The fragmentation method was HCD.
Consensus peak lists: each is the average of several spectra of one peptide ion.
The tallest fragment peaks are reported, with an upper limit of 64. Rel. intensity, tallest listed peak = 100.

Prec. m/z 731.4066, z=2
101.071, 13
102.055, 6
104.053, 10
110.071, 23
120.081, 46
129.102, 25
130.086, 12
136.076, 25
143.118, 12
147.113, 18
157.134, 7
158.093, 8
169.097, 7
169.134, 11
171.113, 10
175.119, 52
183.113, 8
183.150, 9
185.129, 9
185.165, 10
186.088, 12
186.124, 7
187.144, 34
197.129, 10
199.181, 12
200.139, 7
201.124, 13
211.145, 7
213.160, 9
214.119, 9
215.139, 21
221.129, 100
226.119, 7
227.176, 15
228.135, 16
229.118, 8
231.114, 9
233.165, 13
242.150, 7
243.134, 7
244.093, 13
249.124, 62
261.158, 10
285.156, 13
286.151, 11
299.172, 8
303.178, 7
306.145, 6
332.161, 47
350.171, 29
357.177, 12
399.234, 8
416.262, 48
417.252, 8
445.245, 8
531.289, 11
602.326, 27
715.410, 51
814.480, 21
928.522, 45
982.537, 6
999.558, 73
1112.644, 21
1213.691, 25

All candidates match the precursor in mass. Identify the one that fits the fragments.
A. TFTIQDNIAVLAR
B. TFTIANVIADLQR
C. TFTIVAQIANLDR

B fits best.

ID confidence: secure
Assigned peaks: 101.071: Imm-Q, 120.081: Imm-F, 157.134: int IA-CO, 158.093: y1-NH3, 175.119: y1, 185.129: int IA, 185.165: int VI-CO, 186.088: int AN, 186.124: int NV-CO, 187.144: int TI-CO, 197.129: int TI-H2O, 201.124: int DL-CO, 213.160: int VI, 214.119: int NV, 215.139: int TI, 221.129: a2, 229.118: int DL, 231.114: b2-H2O, 242.150: int LQ, 249.124: b2, 285.156: int ANV, 286.151: y2-NH3, 299.172: int IAN, 303.178: y2, 332.161: b3-H2O, 350.171: b3, 357.177: int DLQ, 399.234: y3-NH3, 416.262: y3, 445.245: b4-H2O, 531.289: y4, 602.326: y5, 715.410: y6, 814.480: y7, 928.522: y8, 982.537: y9-NH3, 999.558: y9, 1112.644: y10, 1213.691: y11